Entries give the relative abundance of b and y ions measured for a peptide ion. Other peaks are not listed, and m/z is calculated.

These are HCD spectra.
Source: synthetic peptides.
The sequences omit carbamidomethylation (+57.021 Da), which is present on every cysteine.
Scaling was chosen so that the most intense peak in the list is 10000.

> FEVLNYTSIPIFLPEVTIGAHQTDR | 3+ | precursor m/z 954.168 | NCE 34
-----
mz=175.119 int=777 (y1)
mz=277.118 int=5732 (b2)
mz=290.146 int=80 (y2)
mz=376.187 int=2041 (b3)
mz=391.194 int=447 (y3)
mz=449.230 int=112 (y8^2+)
mz=489.271 int=227 (b4)
mz=519.252 int=440 (y4)
mz=549.289 int=197 (y10^2+)
mz=603.314 int=214 (b5)
mz=656.311 int=355 (y5)
mz=662.336 int=1184 (y12^2+)
mz=718.878 int=214 (y13^2+)
mz=727.348 int=406 (y6)
mz=766.377 int=206 (b6)
mz=784.370 int=1918 (y7)
mz=792.412 int=245 (y14^2+)
mz=897.454 int=1127 (y8)
mz=998.501 int=1807 (y9)
mz=1067.541 int=147 (b9)
mz=1097.570 int=904 (y10)
mz=1226.612 int=501 (y11)
mz=1323.665 int=10000 (y12)
mz=1436.749 int=1274 (y13)
mz=1583.818 int=844 (y14)
mz=1696.902 int=195 (y15)
mz=1793.954 int=1740 (y16)
-----

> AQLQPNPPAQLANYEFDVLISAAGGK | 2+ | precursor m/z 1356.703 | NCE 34
-----
mz=147.113 int=983 (y1)
mz=200.103 int=10000 (b2)
mz=204.134 int=952 (y2)
mz=261.156 int=3193 (y3)
mz=313.187 int=3440 (b3)
mz=332.193 int=2869 (y4)
mz=403.230 int=2030 (y5)
mz=441.246 int=1293 (b4)
mz=490.262 int=6177 (y6)
mz=603.346 int=2031 (y7)
mz=716.430 int=2654 (y8)
mz=815.499 int=696 (y9)
mz=930.525 int=632 (y10)
mz=1031.036 int=7866 (y20^2+)
mz=1077.594 int=1841 (y11)
mz=1369.700 int=1289 (y13)
mz=1554.780 int=1355 (y15)
-----

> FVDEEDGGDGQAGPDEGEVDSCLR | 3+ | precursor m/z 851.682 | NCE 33
-----
mz=175.119 int=1855 (y1)
mz=247.144 int=2020 (b2)
mz=288.203 int=554 (y2)
mz=362.171 int=1215 (b3)
mz=448.234 int=539 (y3)
mz=491.214 int=724 (b4)
mz=535.266 int=5864 (y4)
mz=620.256 int=709 (b5)
mz=638.777 int=1899 (y11^2+)
mz=650.293 int=5420 (y5)
mz=667.288 int=620 (y12^2+)
mz=735.283 int=812 (b6)
mz=749.361 int=5811 (y6)
mz=849.326 int=548 (b8)
mz=878.404 int=2086 (y7)
mz=935.425 int=10000 (y8)
mz=964.353 int=893 (b9)
mz=1021.375 int=385 (b10)
mz=1064.468 int=3989 (y9)
mz=1179.495 int=2356 (y10)
mz=1220.470 int=478 (b12)
mz=1276.547 int=3779 (y11)
mz=1333.569 int=3052 (y12)
mz=1404.606 int=1462 (y13)
-----

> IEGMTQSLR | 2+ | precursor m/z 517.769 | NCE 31
-----
mz=175.119 int=3608 (y1)
mz=243.134 int=4905 (b2)
mz=288.203 int=1318 (y2)
mz=300.155 int=1310 (b3)
mz=375.235 int=1201 (y3)
mz=431.196 int=21 (b4)
mz=503.294 int=1683 (y4)
mz=604.341 int=2659 (y5)
mz=735.382 int=964 (y6)
mz=792.403 int=10000 (y7)
mz=921.446 int=4937 (y8)
-----

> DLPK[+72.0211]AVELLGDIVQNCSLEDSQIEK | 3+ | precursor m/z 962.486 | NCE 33
-----
mz=147.113 int=3384 (y1)
mz=229.118 int=3523 (b2)
mz=259.153 int=527 (y4^2+)
mz=276.155 int=3586 (y2)
mz=326.171 int=482 (b3)
mz=389.239 int=3948 (y3)
mz=469.763 int=216 (b8^2+)
mz=517.298 int=1642 (y4)
mz=526.287 int=1621 (b4)
mz=554.816 int=348 (b10^2+)
mz=597.324 int=10000 (b5)
mz=604.330 int=6230 (y5)
mz=696.393 int=3396 (b6)
mz=719.357 int=5854 (y6)
mz=825.435 int=4114 (b7)
mz=839.457 int=359 (b15^2+)
mz=848.400 int=6606 (y7)
mz=938.519 int=6274 (b8)
mz=961.484 int=4761 (y8)
mz=1048.516 int=8042 (y9)
mz=1051.603 int=3933 (b9)
mz=1108.625 int=3337 (b10)
mz=1223.652 int=1727 (b11)
mz=1336.736 int=807 (b12)
mz=1435.804 int=211 (b13)
-----

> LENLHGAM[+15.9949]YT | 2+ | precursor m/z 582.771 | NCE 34
-----
mz=120.066 int=3101 (y1)
mz=243.134 int=5381 (b2)
mz=283.129 int=3501 (y2)
mz=304.164 int=379 (b5^2+)
mz=357.177 int=3804 (b3)
mz=368.193 int=814 (b7^2+)
mz=441.711 int=603 (b8^2+)
mz=470.261 int=10000 (b4)
mz=607.320 int=2402 (b5)
mz=664.341 int=1699 (b6)
mz=695.282 int=1587 (y6)
mz=735.378 int=6978 (b7)
mz=882.414 int=7480 (b8)
mz=922.409 int=1382 (y8)
mz=1045.477 int=735 (b9)
mz=1051.451 int=814 (y9)
-----

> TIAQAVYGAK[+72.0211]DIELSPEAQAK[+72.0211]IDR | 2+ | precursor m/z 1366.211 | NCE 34
-----
mz=175.119 int=3232 (y1)
mz=215.139 int=1500 (b2)
mz=286.176 int=971 (b3)
mz=290.146 int=1451 (y2)
mz=403.230 int=1024 (y3)
mz=414.235 int=1184 (b4)
mz=485.272 int=2859 (b5)
mz=584.340 int=1019 (b6)
mz=603.346 int=793 (y4)
mz=674.383 int=1714 (y5)
mz=747.404 int=382 (b7)
mz=802.442 int=859 (y6)
mz=873.479 int=1768 (y7)
mz=1099.574 int=10000 (y9)
mz=1186.606 int=8389 (y10)
mz=1299.690 int=4885 (y11)
mz=1428.733 int=4797 (y12)
mz=1541.817 int=3159 (y13)
mz=1656.844 int=3708 (y14)
mz=1856.960 int=1992 (y15)
mz=1927.997 int=967 (y16)
mz=1985.019 int=3000 (y17)
-----

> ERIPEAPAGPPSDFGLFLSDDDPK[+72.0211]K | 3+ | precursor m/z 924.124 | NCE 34
-----
mz=147.113 int=1110 (y1)
mz=286.151 int=904 (b2)
mz=347.229 int=1066 (y2)
mz=348.687 int=191 (b6^2+)
mz=395.185 int=137 (y6^2+)
mz=397.214 int=323 (b7^2+)
mz=399.235 int=1069 (b3)
mz=444.282 int=10000 (y3)
mz=461.243 int=479 (b9^2+)
mz=496.288 int=200 (b4)
mz=509.769 int=233 (b10^2+)
mz=559.309 int=1256 (y4)
mz=625.319 int=2245 (y10^2+)
mz=625.330 int=2245 (b5)
mz=674.336 int=1307 (y5)
mz=696.367 int=3848 (b6)
mz=727.364 int=520 (y12^2+)
mz=761.370 int=651 (b15^2+)
mz=789.362 int=1396 (y6)
mz=793.420 int=317 (b7)
mz=817.912 int=660 (b16^2+)
mz=864.457 int=2109 (b8)
mz=876.395 int=5781 (y7)
mz=891.446 int=311 (b17^2+)
mz=921.479 int=7002 (b9)
mz=989.476 int=3604 (y18^2+)
mz=989.479 int=3604 (y8)
mz=1018.532 int=243 (b10)
mz=1136.547 int=3621 (y9)
mz=1202.616 int=268 (b12)
mz=1249.631 int=496 (y10)
mz=1306.652 int=1278 (y11)
mz=1317.643 int=1599 (b13)
mz=1453.721 int=1956 (y12)
mz=1464.712 int=274 (b14)
mz=1568.748 int=221 (y13)
mz=1634.817 int=672 (b16)
mz=1752.833 int=552 (y15)
-----

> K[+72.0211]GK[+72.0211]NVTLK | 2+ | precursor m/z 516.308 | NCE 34
-----
mz=147.113 int=4954 (y1)
mz=258.145 int=1691 (b2)
mz=260.197 int=2788 (y2)
mz=286.656 int=68 (b4^2+)
mz=336.190 int=127 (b5^2+)
mz=361.245 int=3604 (y3)
mz=386.714 int=860 (b6^2+)
mz=387.740 int=173 (y6^2+)
mz=416.250 int=98 (y7^2+)
mz=443.256 int=357 (b7^2+)
mz=458.261 int=3259 (b3)
mz=460.313 int=1105 (y4)
mz=572.304 int=2334 (b4)
mz=574.356 int=2786 (y5)
mz=671.372 int=1877 (b5)
mz=772.420 int=702 (b6)
mz=774.472 int=3071 (y6)
mz=831.493 int=10000 (y7)
mz=885.504 int=351 (b7)
-----

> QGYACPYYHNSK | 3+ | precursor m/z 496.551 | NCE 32
-----
mz=147.113 int=10000 (y1)
mz=186.087 int=1010 (b2)
mz=234.145 int=2012 (y2)
mz=324.659 int=607 (y5^2+)
mz=348.188 int=3923 (y3)
mz=349.151 int=484 (b3)
mz=406.190 int=1001 (y6^2+)
mz=420.188 int=2266 (b4)
mz=454.717 int=8188 (y7^2+)
mz=485.247 int=4600 (y4)
mz=534.732 int=4866 (y8^2+)
mz=580.218 int=160 (b5)
mz=648.310 int=7598 (y5)
mz=671.269 int=690 (b11^2+)
mz=677.271 int=125 (b6)
mz=680.293 int=375 (y11^2+)
mz=811.373 int=2336 (y6)
mz=840.334 int=60 (b7)
mz=908.426 int=6138 (y7)
mz=1068.457 int=172 (y8)
mz=1139.494 int=181 (y9)
-----

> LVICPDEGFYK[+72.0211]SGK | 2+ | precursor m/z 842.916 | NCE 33
-----
mz=147.113 int=361 (y1)
mz=204.134 int=394 (y2)
mz=213.160 int=5869 (b2)
mz=291.166 int=1289 (y3)
mz=326.244 int=1385 (b3)
mz=491.282 int=1670 (y4)
mz=600.283 int=1698 (y10^2+)
mz=654.346 int=1436 (y5)
mz=697.837 int=58 (b11^2+)
mz=801.414 int=479 (y6)
mz=858.436 int=2625 (y7)
mz=987.478 int=1676 (y8)
mz=1102.505 int=1399 (y9)
mz=1194.550 int=54 (b10)
mz=1199.558 int=10000 (y10)
-----

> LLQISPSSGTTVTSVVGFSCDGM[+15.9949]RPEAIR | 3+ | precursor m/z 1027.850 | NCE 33
-----
mz=175.119 int=4182 (y1)
mz=227.175 int=4387 (b2)
mz=355.234 int=10000 (b3)
mz=945.493 int=3176 (y8)
mz=1709.810 int=2473 (y15)
-----

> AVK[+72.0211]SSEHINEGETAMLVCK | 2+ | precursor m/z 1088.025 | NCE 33
-----
mz=147.113 int=2874 (y1)
mz=171.113 int=1339 (b2)
mz=371.229 int=6045 (b3)
mz=458.261 int=1271 (b4)
mz=584.286 int=1220 (b10^2+)
mz=677.318 int=2413 (b12^2+)
mz=727.842 int=2349 (b13^2+)
mz=763.360 int=1317 (b14^2+)
mz=811.394 int=10000 (b7)
mz=924.479 int=5215 (b8)
mz=1008.485 int=1099 (y9)
mz=1038.521 int=3384 (b9)
mz=1167.564 int=5527 (b10)
mz=1224.585 int=1445 (b11)
mz=1353.628 int=2734 (b12)
mz=1454.676 int=1099 (b13)
mz=1525.713 int=3904 (b14)
mz=1656.753 int=4421 (b15)
mz=1769.837 int=1959 (b16)
-----

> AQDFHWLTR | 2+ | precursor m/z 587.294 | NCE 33
-----
mz=175.119 int=10000 (y1)
mz=200.103 int=4922 (b2)
mz=276.167 int=2402 (y2)
mz=300.132 int=2659 (b5^2+)
mz=315.130 int=3733 (b3)
mz=356.698 int=2703 (y5^2+)
mz=389.251 int=3806 (y3)
mz=430.232 int=2168 (y6^2+)
mz=487.746 int=1223 (y7^2+)
mz=575.330 int=8257 (y4)
mz=599.257 int=924 (b5)
mz=712.389 int=6011 (y5)
mz=859.457 int=4304 (y6)
mz=974.484 int=8896 (y7)
-----